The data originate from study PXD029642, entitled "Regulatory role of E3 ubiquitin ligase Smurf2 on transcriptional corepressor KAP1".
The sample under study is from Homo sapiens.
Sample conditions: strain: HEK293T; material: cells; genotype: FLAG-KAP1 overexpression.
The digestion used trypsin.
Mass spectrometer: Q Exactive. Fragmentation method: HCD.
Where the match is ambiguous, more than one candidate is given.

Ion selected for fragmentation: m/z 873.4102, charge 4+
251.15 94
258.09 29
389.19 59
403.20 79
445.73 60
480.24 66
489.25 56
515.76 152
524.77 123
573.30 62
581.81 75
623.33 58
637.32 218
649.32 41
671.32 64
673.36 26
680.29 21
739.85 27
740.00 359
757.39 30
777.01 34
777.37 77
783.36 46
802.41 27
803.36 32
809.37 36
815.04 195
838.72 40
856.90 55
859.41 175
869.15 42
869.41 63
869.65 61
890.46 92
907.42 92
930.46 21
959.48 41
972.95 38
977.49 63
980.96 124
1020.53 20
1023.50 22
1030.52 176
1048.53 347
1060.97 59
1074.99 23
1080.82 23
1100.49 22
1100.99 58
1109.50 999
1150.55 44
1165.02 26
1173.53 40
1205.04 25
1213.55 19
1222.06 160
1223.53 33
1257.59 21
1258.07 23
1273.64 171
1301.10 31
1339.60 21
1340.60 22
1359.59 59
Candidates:
1. LHNFHQLSAPQPC(cam)FTFSHPNRDPMIDNNR (99%)
Theoretical neutral mass: 3489.6207 Da; Share of listed intensity explained: 86%; Bond coverage: 17 of 28; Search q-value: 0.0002; From protein: Protein arginine N-methyltransferase 5 (PRMT5, O14744); Protein's organism: Homo sapiens; Precursor neutral mass: 3489.612 Da; Stretches of unproven order: L1-H2, N3-H5, P19-D22, P23-D26, N27-R29
Ion assignments: {"251.15": "b2", "258.09": "int. PC(cam)", "389.19": "b6++", "403.20": "y3", "445.73": "b7++", "480.24": "b8-H2O++", "489.25": "b8++", "515.76": "b9-H2O++", "524.77": "b9++", "573.30": "b10++", "637.32": "b11++", "649.32": "b5", "671.32": "y11++", "739.85": "y12++", "740.00": "y18+++", "783.36": "y13++", "815.04": "y20+++", "838.72": "y21+++", "856.90": "y14++", "859.41": "y7", "869.15": "p-NH3++++", "869.41": "p-NH3++++ M+1", "869.65": "p-NH3++++ M+2", "890.46": "b7", "907.42": "y15++", "959.48": "b8-H2O", "977.49": "b8", "980.96": "y16++", "1020.53": "a9", "1030.52": "b9-H2O", "1048.53": "b9", "1060.97": "y17++", "1080.82": "y27+++", "1100.49": "y18-H2O++", "1100.99": "y18-NH3++", "1109.50": "y18++", "1165.02": "y19-NH3++", "1173.53": "y19++", "1213.55": "y20-NH3++", "1222.06": "y20++", "1273.64": "b11", "1301.10": "y22++"}